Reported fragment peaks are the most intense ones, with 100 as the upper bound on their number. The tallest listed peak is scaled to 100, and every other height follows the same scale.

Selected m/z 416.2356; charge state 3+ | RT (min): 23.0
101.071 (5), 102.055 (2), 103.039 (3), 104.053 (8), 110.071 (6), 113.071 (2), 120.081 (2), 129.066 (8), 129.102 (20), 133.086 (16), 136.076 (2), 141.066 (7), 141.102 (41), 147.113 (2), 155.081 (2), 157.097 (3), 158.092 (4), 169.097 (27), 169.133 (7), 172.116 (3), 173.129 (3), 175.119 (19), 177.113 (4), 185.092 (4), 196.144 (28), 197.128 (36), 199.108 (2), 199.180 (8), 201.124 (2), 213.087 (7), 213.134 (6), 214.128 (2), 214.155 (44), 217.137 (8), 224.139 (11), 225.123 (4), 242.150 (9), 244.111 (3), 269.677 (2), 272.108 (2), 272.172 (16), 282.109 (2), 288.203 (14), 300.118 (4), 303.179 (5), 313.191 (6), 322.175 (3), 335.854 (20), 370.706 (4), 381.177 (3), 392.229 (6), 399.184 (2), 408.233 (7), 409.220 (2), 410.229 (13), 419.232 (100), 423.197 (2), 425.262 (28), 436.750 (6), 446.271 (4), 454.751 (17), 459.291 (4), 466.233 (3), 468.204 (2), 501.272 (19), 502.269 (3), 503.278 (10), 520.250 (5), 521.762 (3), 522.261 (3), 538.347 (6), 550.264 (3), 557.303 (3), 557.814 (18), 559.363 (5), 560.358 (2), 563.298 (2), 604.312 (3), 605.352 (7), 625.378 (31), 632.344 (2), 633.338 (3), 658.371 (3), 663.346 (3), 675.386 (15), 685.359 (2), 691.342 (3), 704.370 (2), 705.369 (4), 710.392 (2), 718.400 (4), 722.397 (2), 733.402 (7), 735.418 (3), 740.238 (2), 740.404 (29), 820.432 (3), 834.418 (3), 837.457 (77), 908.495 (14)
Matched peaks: 101.071 -> a1; 110.071 -> Imm-H; 141.102 -> internal PA-CO; 158.092 -> y1-NH3; 169.097 -> internal PA; 173.129 -> internal SI-CO; 175.119 -> y1; 185.092 -> internal PD-CO; 201.124 -> internal SI; 213.087 -> internal PD; 213.134 -> y3^2; 214.155 -> a2; 224.139 -> b2-H2O; 225.123 -> b2-NH3; 242.150 -> b2; 269.677 -> y4^2; 282.109 -> internal PDS-H2O; 288.203 -> y2; 300.118 -> internal PDS; 313.191 -> y5^2; 322.175 -> b3-NH3; 335.854 -> y9^3; 370.706 -> y6^2; 381.177 -> internal PAPD; 392.229 -> b4-H2O; 408.233 -> y3-NH3; 410.229 -> parent-H2O^3; 419.232 -> y7^2; 425.262 -> y3; 454.751 -> y8^2; 503.278 -> y9^2; 538.347 -> y4; 550.264 -> internal PDSIH; 604.312 -> b6-H2O; 625.378 -> y5; 663.346 -> internal PDSIHI; 691.342 -> b7-H2O; 722.397 -> y6-H2O; 740.404 -> y6; 820.432 -> y7-NH3; 837.457 -> y7; 908.495 -> y8
ID: QLPAPDSIHIR, 99%
Modified residues: none
Chemical formula: C55H91N17O16
Error: +1.6 ppm
Backbone bonds with an ion: 9 of 10
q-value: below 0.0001
Protein match: Uncharacterized protein (Amuc_1274, B2URL4)
Residues: 29-39

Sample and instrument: The analysed material came from Akkermansia muciniphila ATCC BAA-835. Experimental condition: strain: MucT (ATCC BAA-835); material: cells; medium: basal medium; treatment: vehicle control; time: 21 h. Digestion protease: trypsin. MS instrument: Orbitrap Exploris 480 | fragmentation: HCD.